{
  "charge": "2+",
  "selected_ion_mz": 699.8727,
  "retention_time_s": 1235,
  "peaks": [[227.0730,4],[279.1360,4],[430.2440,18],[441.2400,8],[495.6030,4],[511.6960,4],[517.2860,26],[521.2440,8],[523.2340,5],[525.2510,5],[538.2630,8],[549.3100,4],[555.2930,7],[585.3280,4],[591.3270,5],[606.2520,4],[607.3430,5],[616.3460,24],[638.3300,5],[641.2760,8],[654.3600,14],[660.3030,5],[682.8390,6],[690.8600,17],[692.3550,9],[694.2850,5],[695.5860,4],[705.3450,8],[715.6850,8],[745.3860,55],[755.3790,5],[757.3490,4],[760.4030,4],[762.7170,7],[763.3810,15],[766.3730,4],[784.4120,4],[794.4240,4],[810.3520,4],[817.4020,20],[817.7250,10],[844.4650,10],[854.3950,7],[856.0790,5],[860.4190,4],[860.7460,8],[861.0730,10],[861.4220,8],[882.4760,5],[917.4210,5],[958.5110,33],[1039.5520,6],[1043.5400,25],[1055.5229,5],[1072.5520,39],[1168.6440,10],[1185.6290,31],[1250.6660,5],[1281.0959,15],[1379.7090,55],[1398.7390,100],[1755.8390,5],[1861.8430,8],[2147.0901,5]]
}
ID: NVLNNVEVSPASR, 0.99
Modified residues: none; Formula: C58H99N19O21; Theoretical neutral mass: 1397.7263 Da; Precursor mass error: +3.3 ppm; Matched intensity: 52%; Cleavages seen: 8 of 12; Peptide ends: one end was not made by the enzyme; Order taken from the database: N1-V2, P10-R13
Fragment ions: y4 430.2440, b4 441.2400, y5 517.2860, b5-NH3 538.2630, b5 555.2930, y6 616.3460, b6 654.3600, p-H2O 2+ 690.8600, y7 745.3860, b7-NH3 766.3730, y8 844.4650, b8 882.4760, y9 958.5110, y10-NH3 1055.5229, y10 1072.5520, y11 1185.6290, p 1398.7390

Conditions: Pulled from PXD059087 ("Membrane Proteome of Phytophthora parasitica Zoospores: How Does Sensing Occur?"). Taxonomy: Phytophthora nicotianae. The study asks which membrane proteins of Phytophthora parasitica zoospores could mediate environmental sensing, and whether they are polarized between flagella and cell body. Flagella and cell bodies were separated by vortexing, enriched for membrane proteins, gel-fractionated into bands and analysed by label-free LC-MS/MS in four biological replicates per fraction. Experimental condition: material: zoospore flagella membrane fraction; time: zoospore stage; medium: V8 liquid medium, then 2% water agar for 7 days, zoospores released in water; extract: membrane-enriched (Mem-PER), SDS-PAGE gel band in-gel tryptic digest. Digest: trypsin. Acquired on timsTOF Pro.